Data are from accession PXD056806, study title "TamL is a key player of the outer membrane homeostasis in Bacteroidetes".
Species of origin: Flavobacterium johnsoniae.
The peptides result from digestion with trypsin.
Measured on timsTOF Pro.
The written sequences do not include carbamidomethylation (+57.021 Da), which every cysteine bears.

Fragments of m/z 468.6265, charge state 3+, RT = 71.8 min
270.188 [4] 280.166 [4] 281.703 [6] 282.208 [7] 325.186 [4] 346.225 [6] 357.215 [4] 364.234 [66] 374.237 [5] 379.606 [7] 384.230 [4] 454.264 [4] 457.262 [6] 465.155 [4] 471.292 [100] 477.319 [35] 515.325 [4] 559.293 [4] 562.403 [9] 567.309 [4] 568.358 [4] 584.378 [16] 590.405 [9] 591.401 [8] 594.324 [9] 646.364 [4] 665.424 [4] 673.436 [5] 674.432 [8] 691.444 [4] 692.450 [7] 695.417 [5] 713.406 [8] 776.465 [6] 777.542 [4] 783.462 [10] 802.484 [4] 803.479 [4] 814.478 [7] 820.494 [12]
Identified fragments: {"y3": 374.237, "y4": 471.292, "y5": 584.378, "y6": 713.406, "y6^2": 357.215, "y7": 814.478, "b3": 364.234, "b4": 477.319, "b5": 590.405, "b6": 691.444, "b6^2": 346.225, "b7": 820.494, "y4-17": 454.264, "y6-18": 695.417, "b6-18": 673.436, "b7-18": 802.484, "internal LPN": 325.186, "internal IITE": 457.262}
Call: LLHIITELPNIK [99%]
PTMs: none; Chemical formula: C66H114N16O17; Theoretical neutral mass: 1402.8548 Da; Precursor mass error: +2.1 ppm; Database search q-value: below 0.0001; Species: Flavobacterium johnsoniae; Residues the ladder does not order: L1-H3, N10-K12